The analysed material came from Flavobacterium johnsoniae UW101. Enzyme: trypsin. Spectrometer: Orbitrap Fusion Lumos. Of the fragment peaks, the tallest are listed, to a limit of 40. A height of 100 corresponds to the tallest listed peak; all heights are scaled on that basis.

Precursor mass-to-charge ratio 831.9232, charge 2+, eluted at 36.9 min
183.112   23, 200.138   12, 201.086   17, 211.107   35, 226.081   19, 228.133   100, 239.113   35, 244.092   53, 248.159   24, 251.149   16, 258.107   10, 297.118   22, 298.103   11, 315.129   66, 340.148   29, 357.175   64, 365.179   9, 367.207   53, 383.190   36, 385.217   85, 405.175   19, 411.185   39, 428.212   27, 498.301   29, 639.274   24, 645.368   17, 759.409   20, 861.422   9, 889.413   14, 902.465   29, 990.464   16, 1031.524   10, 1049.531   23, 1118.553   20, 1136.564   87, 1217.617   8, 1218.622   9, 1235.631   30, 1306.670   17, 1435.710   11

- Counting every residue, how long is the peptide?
  14 residues long.

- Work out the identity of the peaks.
  b2 = 228.13; y9 = 1136.56; y3 = 385.22; int NEA = 315.13; b3 = 357.18; y3-H2O = 367.21; int NE = 244.09; b4-NH3 = 411.19; int HT = 239.11; b2-NH3 = 211.11; y10 = 1235.63; b3-NH3 = 340.15; y7 = 902.47; y4 = 498.30; b4 = 428.21; y2 = 248.16; y8 = 1049.53; int NEA-H2O = 297.12; y9-H2O = 1118.55; y6 = 759.41; int NE-H2O = 226.08; int FE(+14.02)N = 405.18; y5 = 645.37; int EA = 201.09; y11 = 1306.67; int LH = 251.15; a2 = 200.14; y12 = 1435.71; int E(+14.02)N = 258.11; y8-H2O = 1031.52; y10-H2O M+1 = 1218.62; y10-H2O = 1217.62

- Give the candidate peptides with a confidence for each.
  LNEAVSFE(+14.02)NFLHTK
P(correct): 90%
Alternatives: none in contention

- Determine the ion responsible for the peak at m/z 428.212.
  That peak, m/z 428.212, is b4: the first 4 residues (LNEA), charge 1+.

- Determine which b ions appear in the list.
  b2, b3 and b4.

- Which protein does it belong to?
  oxoglutarate dehydrogenase (succinyl-transferring) (kgd, A5FKI2), residues 195 to 208.

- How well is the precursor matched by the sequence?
  From the calculated m/z, 831.9279, an error of -5.7 ppm follows.